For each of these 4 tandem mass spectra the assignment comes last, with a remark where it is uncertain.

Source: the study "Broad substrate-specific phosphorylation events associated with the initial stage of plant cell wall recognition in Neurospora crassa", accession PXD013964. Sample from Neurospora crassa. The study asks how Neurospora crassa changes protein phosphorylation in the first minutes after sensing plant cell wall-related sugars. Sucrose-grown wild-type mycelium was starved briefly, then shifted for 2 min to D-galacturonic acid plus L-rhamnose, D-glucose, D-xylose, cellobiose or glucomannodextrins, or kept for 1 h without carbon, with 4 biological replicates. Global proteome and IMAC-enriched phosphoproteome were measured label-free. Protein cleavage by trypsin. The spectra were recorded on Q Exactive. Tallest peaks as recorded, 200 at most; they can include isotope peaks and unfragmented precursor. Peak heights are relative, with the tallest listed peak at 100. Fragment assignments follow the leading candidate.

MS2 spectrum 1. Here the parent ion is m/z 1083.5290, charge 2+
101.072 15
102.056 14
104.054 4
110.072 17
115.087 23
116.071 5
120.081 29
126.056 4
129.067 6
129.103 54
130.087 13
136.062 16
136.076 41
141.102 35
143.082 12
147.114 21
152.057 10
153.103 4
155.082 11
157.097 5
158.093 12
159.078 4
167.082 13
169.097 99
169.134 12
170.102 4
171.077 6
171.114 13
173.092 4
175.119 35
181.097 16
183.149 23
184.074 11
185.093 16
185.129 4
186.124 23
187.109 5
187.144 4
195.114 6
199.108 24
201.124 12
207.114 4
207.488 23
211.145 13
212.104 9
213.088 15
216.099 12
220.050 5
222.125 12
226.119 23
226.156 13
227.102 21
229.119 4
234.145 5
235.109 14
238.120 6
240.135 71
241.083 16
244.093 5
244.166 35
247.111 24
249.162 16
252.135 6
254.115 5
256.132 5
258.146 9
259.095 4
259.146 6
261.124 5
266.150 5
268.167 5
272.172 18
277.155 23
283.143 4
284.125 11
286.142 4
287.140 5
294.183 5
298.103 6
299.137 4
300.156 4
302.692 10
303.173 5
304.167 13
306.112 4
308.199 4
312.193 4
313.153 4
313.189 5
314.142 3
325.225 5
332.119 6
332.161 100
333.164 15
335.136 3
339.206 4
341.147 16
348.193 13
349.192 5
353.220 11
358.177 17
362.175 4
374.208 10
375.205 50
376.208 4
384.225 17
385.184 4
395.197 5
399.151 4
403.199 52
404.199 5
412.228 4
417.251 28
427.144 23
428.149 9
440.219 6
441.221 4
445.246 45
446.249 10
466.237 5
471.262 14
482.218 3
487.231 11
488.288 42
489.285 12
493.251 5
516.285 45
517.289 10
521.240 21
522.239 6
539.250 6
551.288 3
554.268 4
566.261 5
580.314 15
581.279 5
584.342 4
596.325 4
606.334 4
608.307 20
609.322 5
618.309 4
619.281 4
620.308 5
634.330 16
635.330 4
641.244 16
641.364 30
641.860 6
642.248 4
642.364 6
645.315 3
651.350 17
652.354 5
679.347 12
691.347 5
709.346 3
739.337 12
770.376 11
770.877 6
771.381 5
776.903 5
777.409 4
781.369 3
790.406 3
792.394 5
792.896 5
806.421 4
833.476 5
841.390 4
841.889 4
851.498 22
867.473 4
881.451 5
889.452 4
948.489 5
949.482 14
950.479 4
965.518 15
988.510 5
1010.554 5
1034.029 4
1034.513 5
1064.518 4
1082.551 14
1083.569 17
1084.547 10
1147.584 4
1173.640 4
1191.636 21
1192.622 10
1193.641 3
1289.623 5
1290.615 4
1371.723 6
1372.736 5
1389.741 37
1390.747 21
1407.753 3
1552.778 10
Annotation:
102.056 → imm. E
129.103 → y1-H2O
130.087 → y1-NH3
136.076 → imm. Y
141.102 → a2
147.114 → y1
169.097 → b2
170.102 → b2 13C
222.125 → b3-H2O
226.156 → y2-H2O
240.135 → b3
244.166 → y2
258.146 → internal GTV
268.167 → internal PLG
313.189 → y3-H3PO4
332.161 → internal PAY
333.164 → internal PAY 13C
341.147 → internal PEN
348.193 → internal AYL
362.175 → internal YPT
374.208 → internal LYP
375.205 → a4
376.208 → a4 13C
384.225 → y4-H3PO4
385.184 → b4-H2O
403.199 → b4
404.199 → b4 13C
440.219 → internal YLY
445.246 → internal PAYL
446.249 → internal PAYL 13C
488.288 → a5
516.285 → b5
517.289 → b5 13C
539.250 → internal PTPEN
551.288 → internal PENPL
581.279 → y5
584.342 → y6-H3PO4
596.325 → y12-H3PO4++
608.307 → internal PAYLY
641.364 → y7-H3PO4
642.364 → y7-H3PO4 13C
645.315 → y12++
651.350 → a6
652.354 → a6 13C
679.347 → b6
739.337 → y7
776.903 → y15-H3PO4++
777.409 → y15-H3PO4++ 13C
851.498 → y9-H3PO4
949.482 → y9
950.479 → y9 13C
1191.636 → y12-H3PO4
1289.623 → y12
1389.741 → y14-H3PO4
1390.747 → y14-H3PO4 13C
1552.778 → y15-H3PO4
Sequence: APAYLYPTPENPLGTVAS[Phospho]PK
Probability correct: 95%
Other possibilities: nothing close
PTMs: phosphorylation on S18
Error: -0.5 ppm
Explained intensity: 47%
From protein: O-acyltransferase (NCU04144, Q1K7L3)

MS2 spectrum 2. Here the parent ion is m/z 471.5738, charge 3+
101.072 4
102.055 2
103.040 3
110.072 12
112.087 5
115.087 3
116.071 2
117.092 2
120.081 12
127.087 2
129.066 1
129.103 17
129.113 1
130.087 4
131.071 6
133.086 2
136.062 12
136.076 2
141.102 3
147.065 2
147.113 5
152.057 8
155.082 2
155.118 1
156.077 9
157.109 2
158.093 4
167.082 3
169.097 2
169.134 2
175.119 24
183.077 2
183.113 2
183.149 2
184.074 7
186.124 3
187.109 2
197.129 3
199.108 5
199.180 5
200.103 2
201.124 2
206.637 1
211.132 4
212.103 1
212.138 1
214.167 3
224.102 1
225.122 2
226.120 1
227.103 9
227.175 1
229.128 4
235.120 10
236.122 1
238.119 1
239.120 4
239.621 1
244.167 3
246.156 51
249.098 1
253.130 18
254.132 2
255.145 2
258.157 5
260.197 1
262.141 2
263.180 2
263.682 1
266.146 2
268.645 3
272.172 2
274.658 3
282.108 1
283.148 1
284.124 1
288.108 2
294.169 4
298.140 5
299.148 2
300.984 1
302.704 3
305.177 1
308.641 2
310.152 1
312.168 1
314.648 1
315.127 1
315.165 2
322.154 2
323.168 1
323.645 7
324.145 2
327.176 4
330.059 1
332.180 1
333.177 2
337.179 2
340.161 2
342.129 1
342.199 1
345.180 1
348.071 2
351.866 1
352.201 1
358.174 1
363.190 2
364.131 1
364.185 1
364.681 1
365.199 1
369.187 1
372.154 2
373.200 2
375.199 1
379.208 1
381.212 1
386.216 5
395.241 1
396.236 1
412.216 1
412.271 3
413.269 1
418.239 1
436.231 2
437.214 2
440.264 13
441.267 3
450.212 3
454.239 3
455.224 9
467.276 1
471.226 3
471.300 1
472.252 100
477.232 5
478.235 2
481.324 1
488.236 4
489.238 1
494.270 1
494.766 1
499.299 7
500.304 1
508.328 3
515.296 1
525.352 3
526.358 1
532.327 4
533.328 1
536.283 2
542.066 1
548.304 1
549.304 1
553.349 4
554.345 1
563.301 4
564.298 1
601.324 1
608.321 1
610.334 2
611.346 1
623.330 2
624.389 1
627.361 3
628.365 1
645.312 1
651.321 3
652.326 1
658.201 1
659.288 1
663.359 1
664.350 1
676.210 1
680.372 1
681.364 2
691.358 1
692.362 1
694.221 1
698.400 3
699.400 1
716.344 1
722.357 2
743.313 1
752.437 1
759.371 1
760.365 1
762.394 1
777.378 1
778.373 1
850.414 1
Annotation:
101.072 → imm. Q
112.087 → imm. R-NH3
129.113 → a1
157.109 → y1-H2O
158.093 → y1-NH3
175.119 → y1
258.157 → b2
322.154 → y2
327.176 → b3-H3PO4
386.216 → y3-CH4SO
440.264 → b4-H3PO4
441.267 → b4-H3PO4 13C
450.212 → y3
499.299 → y4-CH4SO
500.304 → y4-CH4SO 13C
553.349 → b5-H3PO4
563.301 → y4
623.330 → a5
627.361 → y5-CH4SO
628.365 → y5-CH4SO 13C
651.321 → b5
652.326 → b5 13C
691.358 → y5
692.362 → y5 13C
722.357 → b6
752.437 → b7-H3PO4
762.394 → y6
850.414 → b7
Sequence: RTS[Phospho]LIAQLQM[Oxidation]R
Probability correct: 85%
Other possibilities: anything else (15%)
PTMs: phosphorylation on S3 and oxidation on M10
Error: -0.8 ppm
Explained intensity: 17%
From protein: Uncharacterized protein (NCU06282, V5IQ75)

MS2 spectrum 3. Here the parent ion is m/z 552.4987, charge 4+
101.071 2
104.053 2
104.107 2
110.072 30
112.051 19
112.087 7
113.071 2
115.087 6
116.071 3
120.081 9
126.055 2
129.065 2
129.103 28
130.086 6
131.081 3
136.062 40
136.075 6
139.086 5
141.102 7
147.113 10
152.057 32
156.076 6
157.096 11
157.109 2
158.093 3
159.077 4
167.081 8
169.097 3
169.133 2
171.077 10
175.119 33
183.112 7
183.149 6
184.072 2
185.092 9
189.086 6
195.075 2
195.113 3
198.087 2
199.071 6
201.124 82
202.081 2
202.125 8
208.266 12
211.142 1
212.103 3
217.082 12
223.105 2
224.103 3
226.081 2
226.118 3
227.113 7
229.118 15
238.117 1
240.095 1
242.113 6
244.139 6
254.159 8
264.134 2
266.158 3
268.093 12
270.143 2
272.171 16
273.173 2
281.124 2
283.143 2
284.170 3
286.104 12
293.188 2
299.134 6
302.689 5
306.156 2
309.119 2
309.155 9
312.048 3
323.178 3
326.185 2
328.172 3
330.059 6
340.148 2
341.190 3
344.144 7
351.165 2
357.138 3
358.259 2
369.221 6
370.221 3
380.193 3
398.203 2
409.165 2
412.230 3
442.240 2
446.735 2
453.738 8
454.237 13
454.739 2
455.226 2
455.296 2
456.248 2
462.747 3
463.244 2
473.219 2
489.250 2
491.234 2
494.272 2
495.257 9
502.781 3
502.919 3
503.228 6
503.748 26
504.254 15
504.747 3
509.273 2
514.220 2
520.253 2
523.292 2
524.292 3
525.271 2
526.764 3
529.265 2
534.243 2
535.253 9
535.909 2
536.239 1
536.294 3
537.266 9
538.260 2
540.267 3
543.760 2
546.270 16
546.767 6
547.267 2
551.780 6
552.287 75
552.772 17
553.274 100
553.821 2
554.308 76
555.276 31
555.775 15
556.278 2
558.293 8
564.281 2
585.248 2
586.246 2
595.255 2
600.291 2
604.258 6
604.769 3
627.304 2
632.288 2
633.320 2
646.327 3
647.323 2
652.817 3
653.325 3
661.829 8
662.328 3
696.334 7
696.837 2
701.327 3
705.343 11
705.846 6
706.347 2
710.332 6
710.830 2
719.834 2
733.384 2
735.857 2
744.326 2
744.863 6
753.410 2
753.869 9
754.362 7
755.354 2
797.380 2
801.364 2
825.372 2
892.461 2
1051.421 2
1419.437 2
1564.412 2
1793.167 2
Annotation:
110.072 → imm. H
112.087 → imm. R-NH3
129.103 → y1-H2O
130.086 → y1-NH3
147.113 → y1
184.072 → internal SGG-H2O
201.124 → a2
202.081 → internal SGG
202.125 → a2 13C
224.103 → internal PSG-H2O
229.118 → b2
242.113 → internal PSG
266.158 → y2-H2O
284.170 → y2
299.134 → internal PSGG
328.172 → internal GGGR
341.190 → y3
344.144 → b3
398.203 → internal PSGGV
442.240 → y4
455.226 → internal PSGGVG
503.228 → y16+++
514.220 → b5-H2O
526.764 → y11-H3PO4++
529.265 → y5
555.276 → y12-H3PO4++
555.775 → y12-H3PO4++ 13C
556.278 → y12-H3PO4++ 13C2
585.248 → b6-H2O
586.246 → b6-H2O 13C
595.255 → y12-H2O++
604.258 → y12++
633.320 → y14-H3PO4++
661.829 → y15-H3PO4++
662.328 → y15-H3PO4++ 13C
705.343 → y16-H3PO4++
705.846 → y16-H3PO4++ 13C
706.347 → y16-H3PO4++ 13C2
753.869 → y17-H3PO4++
Sequence: DLDTSAPSGGVGGGRPSS[Phospho]STGHK
Probability correct: 30%
Other possibilities: DLDTSAPSGGVGGGRPSSS[Phospho]TGHK (25%); DLDTSAPSGGVGGGRPS[Phospho]SSTGHK (25%); DLDTSAPSGGVGGGRPSSST[Phospho]GHK (10%)
Localization is not certain.
From protein: Glycine rich protein (het-c, Q7RW88)

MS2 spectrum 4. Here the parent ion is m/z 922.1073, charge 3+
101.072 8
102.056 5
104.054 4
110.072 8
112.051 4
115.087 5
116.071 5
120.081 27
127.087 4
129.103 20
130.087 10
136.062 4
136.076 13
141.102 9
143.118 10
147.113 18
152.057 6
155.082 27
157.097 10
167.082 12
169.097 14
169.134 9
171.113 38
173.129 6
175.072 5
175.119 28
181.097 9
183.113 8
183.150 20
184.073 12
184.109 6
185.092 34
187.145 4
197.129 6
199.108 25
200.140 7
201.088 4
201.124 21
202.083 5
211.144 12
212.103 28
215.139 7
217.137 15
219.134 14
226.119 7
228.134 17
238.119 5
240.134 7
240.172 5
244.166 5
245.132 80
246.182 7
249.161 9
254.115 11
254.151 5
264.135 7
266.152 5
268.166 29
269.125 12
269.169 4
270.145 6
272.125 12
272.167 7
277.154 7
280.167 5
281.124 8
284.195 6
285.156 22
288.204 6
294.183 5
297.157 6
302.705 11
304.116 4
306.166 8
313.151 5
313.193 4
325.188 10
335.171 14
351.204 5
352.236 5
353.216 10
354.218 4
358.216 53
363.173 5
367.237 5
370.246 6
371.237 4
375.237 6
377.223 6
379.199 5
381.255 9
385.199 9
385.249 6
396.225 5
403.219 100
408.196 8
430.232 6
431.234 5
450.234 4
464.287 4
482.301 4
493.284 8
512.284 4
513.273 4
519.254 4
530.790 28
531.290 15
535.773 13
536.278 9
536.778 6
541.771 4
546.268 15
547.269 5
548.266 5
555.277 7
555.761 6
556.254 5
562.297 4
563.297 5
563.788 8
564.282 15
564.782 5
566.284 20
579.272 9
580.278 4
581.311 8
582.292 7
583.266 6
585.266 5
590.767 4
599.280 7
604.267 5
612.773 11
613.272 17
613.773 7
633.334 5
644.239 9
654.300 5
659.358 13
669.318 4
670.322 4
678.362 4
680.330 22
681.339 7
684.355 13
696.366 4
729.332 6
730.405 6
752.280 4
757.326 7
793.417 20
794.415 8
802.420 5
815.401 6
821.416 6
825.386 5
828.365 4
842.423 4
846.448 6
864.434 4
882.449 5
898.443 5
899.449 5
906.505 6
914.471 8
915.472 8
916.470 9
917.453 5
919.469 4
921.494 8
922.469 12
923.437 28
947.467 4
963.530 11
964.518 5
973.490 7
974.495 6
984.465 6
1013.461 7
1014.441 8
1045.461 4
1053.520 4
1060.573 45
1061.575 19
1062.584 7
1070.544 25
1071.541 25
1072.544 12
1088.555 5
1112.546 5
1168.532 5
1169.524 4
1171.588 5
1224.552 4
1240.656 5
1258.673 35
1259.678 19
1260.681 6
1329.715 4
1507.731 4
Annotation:
104.054 → imm. M
129.103 → y1-H2O
130.087 → y1-NH3
147.113 → y1
200.140 → a2
228.134 → b2
246.182 → y2
285.156 → b3
377.223 → y3
512.284 → b5
530.790 → y10++
531.290 → y10++ 13C
581.311 → y11++
678.362 → b7-H3PO4
680.330 → y6
681.339 → y6 13C
793.417 → y7
794.415 → y7 13C
846.448 → b9-H3PO4
906.505 → y8
1060.573 → y10
1061.575 → y10 13C
1062.584 → y10 13C2
1224.552 → b12-H3PO4
1240.656 → y12-H2O
1258.673 → y12
1259.678 → y12 13C
1260.681 → y12 13C2
1329.715 → y13
Sequence: LNGINS[Phospho]PPAS[Phospho]PNLAPTPGLLTSDMVK
Probability correct: 99%
Other possibilities: nothing close
PTMs: phosphorylation on S6 and phosphorylation on S10
Error: +1.6 ppm
Explained intensity: 19%
From protein: Fungal specific transcription factor (col-26, Q1K639)